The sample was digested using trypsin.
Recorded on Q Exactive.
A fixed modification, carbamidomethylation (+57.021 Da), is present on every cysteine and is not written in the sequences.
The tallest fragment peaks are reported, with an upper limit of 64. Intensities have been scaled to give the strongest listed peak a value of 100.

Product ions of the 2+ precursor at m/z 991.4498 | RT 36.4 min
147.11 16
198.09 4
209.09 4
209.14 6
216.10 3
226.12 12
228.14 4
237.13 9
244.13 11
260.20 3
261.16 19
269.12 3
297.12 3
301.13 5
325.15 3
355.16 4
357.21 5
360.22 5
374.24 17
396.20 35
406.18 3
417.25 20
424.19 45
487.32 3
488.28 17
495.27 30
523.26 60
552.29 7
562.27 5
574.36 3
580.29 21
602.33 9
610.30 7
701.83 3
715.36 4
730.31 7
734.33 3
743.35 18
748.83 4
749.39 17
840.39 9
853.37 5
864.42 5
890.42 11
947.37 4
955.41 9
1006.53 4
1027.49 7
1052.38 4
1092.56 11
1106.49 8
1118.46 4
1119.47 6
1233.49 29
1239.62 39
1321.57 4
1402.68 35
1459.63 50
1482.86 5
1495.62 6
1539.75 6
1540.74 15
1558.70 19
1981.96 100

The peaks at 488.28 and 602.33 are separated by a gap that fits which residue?
The gap comes to 114.05. The residue that fits is asparagine (N), residue mass 114.04.

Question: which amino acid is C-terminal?
It is lysine (K).

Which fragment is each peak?
y1 147.11; y2 261.16; y3 360.22; y4 417.25; y5 488.28; y6 602.33; y7 749.39; y8 864.42; y9 1027.49; y13 1459.63; y13++ 730.31; y14 1558.70; b3 216.10; b5 424.19; b6 523.26; b7 610.30; b9 840.39; b10 955.41; b12 1233.49; y2-NH3 244.13; b3-H2O 198.09; b4-H2O 269.12; b5-H2O 406.18; a5 396.20; a6 495.27; int(HV-CO) 209.14; int(AGV) 228.14; int(HV) 237.13

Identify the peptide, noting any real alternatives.
GGTAHVSTEDYDFNAGVNK
Match confidence: firm, 99%

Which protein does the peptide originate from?
HPF/RaiA family ribosome-associated protein (FUT82_00310, A0A0B7H088, Treponema phagedenis), residues 57 to 75 (not unique: other genes encoding it, 1).

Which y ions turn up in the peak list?
y1, y2, y3, y4, y5, y6, y7, y8, y9, y13 and y14.